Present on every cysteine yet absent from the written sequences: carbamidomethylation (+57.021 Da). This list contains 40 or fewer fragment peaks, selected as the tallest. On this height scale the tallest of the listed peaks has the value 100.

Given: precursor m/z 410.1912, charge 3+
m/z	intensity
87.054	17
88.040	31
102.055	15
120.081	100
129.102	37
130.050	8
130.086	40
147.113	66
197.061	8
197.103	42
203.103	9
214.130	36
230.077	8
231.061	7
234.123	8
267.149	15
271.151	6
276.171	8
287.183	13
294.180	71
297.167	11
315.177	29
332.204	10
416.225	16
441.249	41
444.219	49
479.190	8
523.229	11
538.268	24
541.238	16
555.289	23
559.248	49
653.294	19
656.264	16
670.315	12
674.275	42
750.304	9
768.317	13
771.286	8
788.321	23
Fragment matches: y1 147.113, y2 294.180, y3 441.249, y4 555.289, y5 670.315, b2 214.130, b3 315.177, b4 444.219, b5 559.248, b6 674.275, b7 788.321, y1-H2O 129.102, y1-NH3 130.086, y2-H2O 276.171, y4-NH3 538.268, y5-NH3 653.294, y6-NH3 768.317, b2-NH3 197.103, b3-H2O 297.167, b5-H2O 541.238, b6-H2O 656.264, b7-NH3 771.286, a3 287.183, a4 416.225, int DN 230.077, int DD 231.061, Imm-N 87.054, Imm-D 88.040, Imm-E 102.055, Imm-F 120.081
Proposed peptides:
1. GRTEDDNFFK, 99%
Chemical formula: C53H77N15O19 | Monoisotopic mass: 1227.5520 Da | Share of listed intensity explained: 91% | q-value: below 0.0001 | From protein: J domain-containing protein (SMACR_01211, A0A8S8ZQ27) | Observed mass: 1227.552 Da | Order taken from the database: G1-R2

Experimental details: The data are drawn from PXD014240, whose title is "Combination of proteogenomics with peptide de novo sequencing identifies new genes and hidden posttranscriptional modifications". organism=Sordaria macrospora. Experimental condition: strain: R19027 (wild type); genotype: wild type; genome: PRJNA391581; material: mycelium; time: 7 days; medium: BMM liquid medium; method: trypsin digestion, pH 8. Digestion protease: trypsin.